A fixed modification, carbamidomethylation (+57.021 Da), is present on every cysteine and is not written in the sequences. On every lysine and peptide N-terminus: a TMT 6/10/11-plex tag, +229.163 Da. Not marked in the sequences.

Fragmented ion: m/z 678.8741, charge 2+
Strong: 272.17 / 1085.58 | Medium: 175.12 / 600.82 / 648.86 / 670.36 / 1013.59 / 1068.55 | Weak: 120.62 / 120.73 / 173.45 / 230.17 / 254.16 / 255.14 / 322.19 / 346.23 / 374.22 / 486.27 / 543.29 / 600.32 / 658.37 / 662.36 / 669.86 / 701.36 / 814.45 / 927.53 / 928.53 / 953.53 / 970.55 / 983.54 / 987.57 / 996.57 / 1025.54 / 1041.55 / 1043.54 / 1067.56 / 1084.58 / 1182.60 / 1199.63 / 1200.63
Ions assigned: 272.17 y2 | 1085.58 b8 | 175.12 y1 | 1068.55 b8-NH3 | 670.36 prec-NH3 2+ | 255.14 y2-NH3 | 600.32 b4 | 970.55 b7 | 254.16 y2-H2O | 374.22 b2 | 1067.56 b8-H2O | 230.17 cleaved tag | 701.36 b5 | 953.53 b7-NH3 | 814.45 b6 | 346.23 a2 | 669.86 prec-H2O 2+ | 486.27 internal TLRD
Peptide call: GSPETLRDPR, firm, 99%
Calculated monoisotopic mass: 1355.7360 Da
Mass error: -1.7 ppm
Explained intensity: 79%
Backbone bonds with an ion: 7 of 9
Residues the ladder does not order: G1-S2, P3-E4

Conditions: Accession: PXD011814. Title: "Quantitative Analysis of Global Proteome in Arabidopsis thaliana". Taxon: Arabidopsis thaliana. Recorded for this sample: material: seedling. Enzyme used for proteolysis: trypsin. Instrument used: Q Exactive. Fragmentation used: HCD.